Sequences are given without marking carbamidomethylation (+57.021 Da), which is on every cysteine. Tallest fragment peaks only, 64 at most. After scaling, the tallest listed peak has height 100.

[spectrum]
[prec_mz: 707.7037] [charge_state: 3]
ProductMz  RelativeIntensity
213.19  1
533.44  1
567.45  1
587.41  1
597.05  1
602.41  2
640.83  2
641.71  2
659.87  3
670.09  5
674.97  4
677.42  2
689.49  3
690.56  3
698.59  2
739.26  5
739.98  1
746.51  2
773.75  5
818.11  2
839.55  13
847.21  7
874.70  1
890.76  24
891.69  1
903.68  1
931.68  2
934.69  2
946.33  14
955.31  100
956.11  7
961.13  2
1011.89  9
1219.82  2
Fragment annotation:
213.19	b2
659.87	y11^2+
674.97	y17^3+
690.56	b6
773.75	y13^2+
847.21	y14^2+
890.76	y15^2+
946.33	y16-18^2+ or y16-17^2+
955.31	y16^2+
1011.89	y17^2+
Top candidate: VLESFNITEDKVIEEVEK
Certainty: 90%
Modified residues: none; Molecular formula: C94H153N21O34; Share of listed intensity explained: 73%; Cleavages seen: 7 of 17; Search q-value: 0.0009; Protein match: ATP-dependent Clp protease ATP-binding subunit ClpC (clpC, Q99W78); Observed mass: 2120.089 Da

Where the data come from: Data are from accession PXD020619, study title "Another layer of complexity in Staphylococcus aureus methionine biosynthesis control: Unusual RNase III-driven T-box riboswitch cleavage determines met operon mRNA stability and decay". Species of origin: Staphylococcus aureus subsp. aureus str. Newman. The sample: strain: Newman; material: cells; medium: chemically defined medium without methionine; treatment: methionine addition after methionine deprivation; dose: 10 mM methionine. Proteins were cut into peptides with trypsin. The fragment scans are low resolution (about ±0.5 m/z).